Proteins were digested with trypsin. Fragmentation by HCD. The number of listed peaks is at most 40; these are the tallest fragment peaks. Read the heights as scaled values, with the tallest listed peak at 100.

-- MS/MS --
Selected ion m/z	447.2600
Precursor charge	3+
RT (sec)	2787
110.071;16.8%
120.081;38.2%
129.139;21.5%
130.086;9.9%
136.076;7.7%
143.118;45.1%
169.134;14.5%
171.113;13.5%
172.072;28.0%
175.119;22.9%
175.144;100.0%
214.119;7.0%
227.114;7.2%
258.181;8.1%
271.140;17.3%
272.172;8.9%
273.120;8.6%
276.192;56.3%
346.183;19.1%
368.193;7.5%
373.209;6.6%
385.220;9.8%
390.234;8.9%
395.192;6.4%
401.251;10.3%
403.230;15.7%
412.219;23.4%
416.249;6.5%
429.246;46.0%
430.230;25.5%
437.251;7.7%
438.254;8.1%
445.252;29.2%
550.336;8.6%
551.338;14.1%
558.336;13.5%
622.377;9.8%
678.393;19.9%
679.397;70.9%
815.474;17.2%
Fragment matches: 175.119 y1 +R, 346.183 y3 +GN, 445.252 y4 +V, 558.336 y5 +L, 815.474 y8 +GSL, 171.113 b2 +GL, 143.118 a2
Possible peptides: {"GLGTPVGSLLVGNR": "very likely, 90%"}
Modified residues: none; Formula: C58H102N18O18; Theoretical neutral mass: 1338.7619 Da; Intensity explained: 20%; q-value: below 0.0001; Observed mass: 1338.758 Da; Stretches of unproven order: G1-L2, G3-V6, G7-L9, G12-N13